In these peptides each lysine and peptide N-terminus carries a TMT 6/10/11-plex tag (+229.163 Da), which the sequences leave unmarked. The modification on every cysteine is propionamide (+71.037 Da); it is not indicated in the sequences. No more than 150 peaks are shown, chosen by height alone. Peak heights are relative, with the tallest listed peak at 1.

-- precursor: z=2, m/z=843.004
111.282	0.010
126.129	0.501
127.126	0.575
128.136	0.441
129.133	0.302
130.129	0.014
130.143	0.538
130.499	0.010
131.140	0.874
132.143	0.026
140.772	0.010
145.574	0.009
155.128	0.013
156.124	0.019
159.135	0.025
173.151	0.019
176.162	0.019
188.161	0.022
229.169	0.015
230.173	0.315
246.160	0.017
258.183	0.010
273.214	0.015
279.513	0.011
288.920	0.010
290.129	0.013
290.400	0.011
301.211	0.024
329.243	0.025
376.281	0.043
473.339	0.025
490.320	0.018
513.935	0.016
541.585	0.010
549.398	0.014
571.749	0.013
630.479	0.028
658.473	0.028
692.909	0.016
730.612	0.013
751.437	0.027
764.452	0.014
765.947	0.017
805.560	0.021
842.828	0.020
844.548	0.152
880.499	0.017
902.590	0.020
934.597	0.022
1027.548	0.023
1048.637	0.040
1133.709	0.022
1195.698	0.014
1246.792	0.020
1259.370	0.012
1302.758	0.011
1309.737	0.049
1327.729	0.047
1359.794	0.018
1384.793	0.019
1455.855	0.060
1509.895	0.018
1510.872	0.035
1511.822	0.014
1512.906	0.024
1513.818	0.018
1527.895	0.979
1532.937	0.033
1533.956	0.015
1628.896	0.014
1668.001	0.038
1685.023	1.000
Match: AKFENFNK 90%
Elemental formula: C70[13C]12H128N15[15N]3O19
Theoretical neutral mass: 1683.9917 Da
Cleavages seen: 6 of 7
Species: Mus musculus
Order not shown by the fragments: F3-E4
Marked peaks:
376.281 → y(1)
490.320 → y(2)
751.437 → y(4)
1027.548 → y(6)
1384.793 → y(7)
692.909 → y(7)++
301.211 → b(1)
658.473 → b(2)
934.597 → b(4)
1048.637 → b(5)
1195.698 → b(6)
1309.737 → b(7)
273.214 → a(1)
630.479 → a(2)
1685.023 → parent
230.173 → cleaved tag
126.129 → reporter ion
127.126 → reporter ion
128.136 → reporter ion
129.133 → reporter ion
130.129 → reporter ion
130.143 → reporter ion
131.140 → reporter ion
132.143 → reporter ion iso1

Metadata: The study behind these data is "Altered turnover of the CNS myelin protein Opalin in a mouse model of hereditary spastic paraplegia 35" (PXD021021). organism=Mus musculus. Sample conditions: material: brain myelin; mixed conditions: wild type and FA2H knockout at 6, 13 and 17 months. The peptides result from digestion with trypsin. The peptides were measured on LTQ Orbitrap Velos. The peak lists were processed by MaxQuant, which moves fragments of known charge to their 1+ m/z.